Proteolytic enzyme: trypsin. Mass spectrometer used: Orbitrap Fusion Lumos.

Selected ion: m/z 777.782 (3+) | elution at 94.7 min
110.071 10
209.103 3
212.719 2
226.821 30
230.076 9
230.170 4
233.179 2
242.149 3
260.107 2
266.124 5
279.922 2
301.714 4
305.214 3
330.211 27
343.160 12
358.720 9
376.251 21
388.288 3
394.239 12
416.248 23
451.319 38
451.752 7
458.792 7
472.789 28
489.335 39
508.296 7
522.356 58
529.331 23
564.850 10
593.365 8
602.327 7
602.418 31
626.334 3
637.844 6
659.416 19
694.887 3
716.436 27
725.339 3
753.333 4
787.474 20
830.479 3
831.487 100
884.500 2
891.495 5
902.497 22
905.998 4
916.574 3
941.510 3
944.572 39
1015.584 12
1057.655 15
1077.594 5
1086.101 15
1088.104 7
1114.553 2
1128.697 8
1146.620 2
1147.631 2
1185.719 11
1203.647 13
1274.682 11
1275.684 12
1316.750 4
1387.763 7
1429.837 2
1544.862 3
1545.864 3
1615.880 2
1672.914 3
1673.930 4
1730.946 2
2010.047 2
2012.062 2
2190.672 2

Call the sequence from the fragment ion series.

The uncharged mass of the precursor at m/z 777.782 (3+) is 2330.324 Da.

y ladder (C-terminus first), start = water + proton (19.018):
y1 451.319: +432.301 = K(+304.21)
y2 522.356: +71.037 = A
y3 659.416: +137.060 = H
y4 716.436: +57.020 = G
y5 787.474: +71.038 = A
y6 902.497: +115.023 = D
y7 1015.584: +113.087 = L/I
y8 1146.620: +131.036 = M
y9 1203.647: +57.027 = G
y10 1274.682: +71.035 = A
y11 1387.763: +113.081 = L/I
Intact peptide (MH+) less the final y ion: 943.57 = a stretch that the mass alone does not identify

b ions, from the N-terminus, starting at a proton (1.007):
b1 376.251: +375.244 = A with the terminal +304.21
b2 489.335: +113.084 = L/I
b3 602.418: +113.083 = L/I
b5 831.487: +229.069 = a gap that may be D + N (this step gives no order)
b6 944.572: +113.085 = L/I
b7 1057.655: +113.083 = L/I
b8 1128.697: +71.042 = A
b9 1185.719: +57.022 = G
b10 1316.750: +131.031 = M
b11 1429.837: +113.087 = L/I
b12 1544.862: +115.025 = D
b? 1672.914: +128.052 = a gap that may be Q, or A + G (this step gives no order)
The whole peptide (MH+ - H2O) lies 640.41 above the last b ion, matching a stretch that the mass alone does not identify

Partial sequence: (+304.21)-ALL{229.069}LLAGMLDAGHAK(+304.21). Read L as L or I.

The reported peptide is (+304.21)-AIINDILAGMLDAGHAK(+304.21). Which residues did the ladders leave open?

ND accounts for the 229.069 gap (calc. 229.070).
Peptide mass: 2330.328 Da (calculated).

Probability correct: 99%
Annotation: 110.071 -> H immonium, 209.103 -> HA internal, 230.076 -> ND internal, 242.149 -> LAG internal, 260.107 -> AGM internal, 266.124 -> AGH internal, 305.214 -> intact tag, 330.211 -> y3++, 343.160 -> IND internal, 358.720 -> y4++, 376.251 -> b1, 394.239 -> y5++, 451.319 -> y1, 451.752 -> y6++, 489.335 -> b2, 508.296 -> y7++, 522.356 -> y2, 602.327 -> y9++, 602.418 -> b3, 637.844 -> y10++, 659.416 -> y3, 716.436 -> y4, 787.474 -> y5, 831.487 -> b5, 902.497 -> y6, 916.574 -> a6, 944.572 -> b6, 1015.584 -> y7, 1057.655 -> b7, 1128.697 -> b8, 1146.620 -> y8, 1147.631 -> y8 isotope, 1185.719 -> b9, 1203.647 -> y9, 1274.682 -> y10, 1275.684 -> y10 isotope, 1316.750 -> b10, 1387.763 -> y11, 1429.837 -> b11, 1544.862 -> b12, 1545.864 -> b12 isotope, 1672.914 -> b14, 1673.930 -> b14 isotope